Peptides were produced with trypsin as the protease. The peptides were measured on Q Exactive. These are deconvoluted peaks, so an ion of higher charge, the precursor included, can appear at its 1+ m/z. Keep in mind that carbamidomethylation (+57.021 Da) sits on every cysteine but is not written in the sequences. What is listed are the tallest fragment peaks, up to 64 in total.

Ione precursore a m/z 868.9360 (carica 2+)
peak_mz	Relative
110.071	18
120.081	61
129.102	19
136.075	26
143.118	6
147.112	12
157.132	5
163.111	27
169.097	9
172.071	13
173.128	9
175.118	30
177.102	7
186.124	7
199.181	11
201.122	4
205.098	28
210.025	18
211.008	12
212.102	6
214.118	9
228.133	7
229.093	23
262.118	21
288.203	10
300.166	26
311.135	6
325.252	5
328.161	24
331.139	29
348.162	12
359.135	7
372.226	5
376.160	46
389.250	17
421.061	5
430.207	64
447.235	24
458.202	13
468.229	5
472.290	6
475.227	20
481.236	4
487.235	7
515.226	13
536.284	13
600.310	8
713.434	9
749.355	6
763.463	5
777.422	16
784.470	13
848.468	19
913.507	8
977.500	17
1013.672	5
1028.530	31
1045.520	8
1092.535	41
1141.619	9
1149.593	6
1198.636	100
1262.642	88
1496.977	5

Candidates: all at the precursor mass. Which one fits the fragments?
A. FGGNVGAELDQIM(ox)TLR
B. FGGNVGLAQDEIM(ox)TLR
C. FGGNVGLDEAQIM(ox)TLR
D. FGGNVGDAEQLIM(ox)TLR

C. A count of matched b and y ions gives 10 for A, 10 for B, 13 for C and 9 for D.

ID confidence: very strong
Peak annotations:
ion	m/z
F immonium	120.081
GN internal	172.071
y1+	175.118
a2+	177.102
NV-CO internal	186.124
b2+	205.098
NV internal	214.118
GGN internal	229.093
b3+	262.118
y2+	288.203
GGNV internal	328.161
b4-NH3+	359.135
y3-NH3+	372.226
b4+	376.160
y3+	389.250
a5+	447.235
b5-NH3+	458.202
y4-CH4SO+	472.290
b5+	475.227
b6-NH3+	515.226
y4+	536.284
y6+	777.422
y7-CH4SO+	784.470
y7+	848.468
y8-CH4SO+	913.507
y8+	977.500
y9-CH4SO+	1028.530
y9+	1092.535
y10-CH4SO+	1141.619
y11-CH4SO+	1198.636
y11+	1262.642